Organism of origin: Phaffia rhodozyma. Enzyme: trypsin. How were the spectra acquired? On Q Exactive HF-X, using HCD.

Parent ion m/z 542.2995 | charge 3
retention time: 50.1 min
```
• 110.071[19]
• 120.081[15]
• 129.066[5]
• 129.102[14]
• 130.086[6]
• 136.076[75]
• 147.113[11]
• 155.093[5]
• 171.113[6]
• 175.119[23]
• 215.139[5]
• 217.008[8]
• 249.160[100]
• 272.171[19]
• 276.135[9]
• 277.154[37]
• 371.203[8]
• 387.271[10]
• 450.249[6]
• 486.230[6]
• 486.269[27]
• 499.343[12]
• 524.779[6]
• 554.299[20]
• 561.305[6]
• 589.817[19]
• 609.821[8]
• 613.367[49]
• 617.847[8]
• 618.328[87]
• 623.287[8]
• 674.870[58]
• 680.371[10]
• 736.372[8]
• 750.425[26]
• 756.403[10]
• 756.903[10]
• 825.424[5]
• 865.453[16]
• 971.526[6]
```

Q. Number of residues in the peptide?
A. Residues: 13.

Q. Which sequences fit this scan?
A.
* LYIGAK(gg)DHPELVR - 99%

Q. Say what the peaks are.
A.
110.071  immonium H
129.066  int. GA
136.076  immonium Y
171.113  int. IG
175.119  y1
249.160  a2
277.154  b2
371.203  int. GAK(gg)
387.271  y3
450.249  y11+++
486.230  int. GAK(gg)D
554.299  y8++
589.817  y9++
613.367  y5
618.328  y10++
674.870  y11++
750.425  y6
756.403  y12++
756.903  y12++ M+1
865.453  y7